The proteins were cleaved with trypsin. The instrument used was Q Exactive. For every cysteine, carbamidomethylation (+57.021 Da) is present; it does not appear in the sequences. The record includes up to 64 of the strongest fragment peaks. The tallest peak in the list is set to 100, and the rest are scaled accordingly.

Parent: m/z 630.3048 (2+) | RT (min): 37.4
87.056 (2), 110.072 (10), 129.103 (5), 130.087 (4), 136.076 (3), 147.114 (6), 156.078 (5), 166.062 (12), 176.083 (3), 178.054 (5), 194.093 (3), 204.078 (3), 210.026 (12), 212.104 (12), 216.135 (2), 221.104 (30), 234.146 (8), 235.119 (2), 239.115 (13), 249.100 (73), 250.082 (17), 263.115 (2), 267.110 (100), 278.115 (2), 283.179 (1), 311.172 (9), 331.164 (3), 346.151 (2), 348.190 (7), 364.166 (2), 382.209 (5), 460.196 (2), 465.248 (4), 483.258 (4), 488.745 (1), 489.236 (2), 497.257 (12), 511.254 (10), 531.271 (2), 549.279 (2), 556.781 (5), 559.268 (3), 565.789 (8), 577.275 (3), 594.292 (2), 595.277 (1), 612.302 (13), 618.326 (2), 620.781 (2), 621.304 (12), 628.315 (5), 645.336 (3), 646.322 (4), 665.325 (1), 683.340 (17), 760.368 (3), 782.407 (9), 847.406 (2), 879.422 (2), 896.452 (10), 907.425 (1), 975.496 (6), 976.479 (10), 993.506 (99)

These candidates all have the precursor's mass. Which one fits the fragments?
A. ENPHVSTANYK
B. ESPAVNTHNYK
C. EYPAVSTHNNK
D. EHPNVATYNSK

D, namely EHPNVATYNSK. Matched b and y fragment ions: 5 for A, 2 for B, 2 for C and 14 for D.

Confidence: firm
Peak labels:
immonium N: 87.056
immonium H: 110.072
y1-H2O: 129.103
y1-NH3: 130.087
immonium Y: 136.076
y1: 147.114
PN internal: 212.104
y2-H2O: 216.135
y2: 234.146
HP internal: 235.119
a2: 239.115
b2-H2O: 249.100
b2: 267.110
YN internal: 278.115
PNV internal: 311.172
y3-NH3: 331.164
b3-H2O: 346.151
y3: 348.190
b3: 364.166
PNVA internal: 382.209
b4-H2O: 460.196
PNVAT internal: 483.258
y9-NH3++: 488.745
y9++: 497.257
y4: 511.254
a5: 549.279
y10-H2O++: 556.781
b5-H2O: 559.268
y10++: 565.789
b5: 577.275
y5-H2O: 594.292
y5-NH3: 595.277
y5: 612.302
p-H2O++: 621.304
PNVATY internal: 646.322
y6-H2O: 665.325
y6: 683.340
y7: 782.407
y8-NH3: 879.422
y8: 896.452
y9-H2O: 975.496
y9-NH3: 976.479
y9: 993.506